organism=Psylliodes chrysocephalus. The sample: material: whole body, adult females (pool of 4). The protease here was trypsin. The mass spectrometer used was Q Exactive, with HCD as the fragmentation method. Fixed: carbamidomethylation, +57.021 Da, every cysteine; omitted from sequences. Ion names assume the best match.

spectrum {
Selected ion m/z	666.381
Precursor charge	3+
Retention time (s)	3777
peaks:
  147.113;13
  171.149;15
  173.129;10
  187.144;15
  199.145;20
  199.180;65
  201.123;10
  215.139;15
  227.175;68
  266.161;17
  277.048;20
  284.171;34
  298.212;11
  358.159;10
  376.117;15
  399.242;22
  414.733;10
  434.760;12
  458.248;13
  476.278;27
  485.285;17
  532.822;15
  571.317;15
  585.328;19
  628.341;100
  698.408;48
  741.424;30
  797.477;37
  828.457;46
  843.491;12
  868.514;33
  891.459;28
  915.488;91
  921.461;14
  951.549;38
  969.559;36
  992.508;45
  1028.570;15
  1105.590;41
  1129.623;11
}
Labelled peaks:
| m/z | ion |
|---|---|
| 147.113 | y1 |
| 284.171 | y2 |
| 571.317 | y5 |
| 628.341 | y6 |
| 741.424 | y7 |
| 828.457 | y8 |
| 414.733 | y8^2+ |
| 915.488 | y9 |
| 458.248 | y9^2+ |
| 1028.570 | y10 |
| 1129.623 | y11 |
| 585.328 | b5 |
| 698.408 | b6 |
| 797.477 | b7 |
| 399.242 | b7^2+ |
| 868.514 | b8 |
| 434.760 | b8^2+ |
| 969.559 | b9 |
| 485.285 | b9^2+ |
| 266.161 | y2-18 |
| 951.549 | b9-18 |
| 476.278 | b9-18^2+ |
| 532.822 | b10-18^2+ |
| 173.129 | internal-LS-28 |
| 187.144 | internal-TL-28 |
| 201.123 | internal-LS |
| 215.139 | internal-TL |
| 358.159 | internal-DLE |
Top hit: KVDLEIVATLSSLGSSIHK
Match probability: 99%
Next best: none found
Modifications: none | Monoisotopic mass: 1996.1205 Da | Explained intensity: 68% | Cleavages seen: 12 of 18 | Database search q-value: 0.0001 | Measured neutral mass: 1996.121 Da | Residues whose order the peaks leave open: K1-E5, S15-I17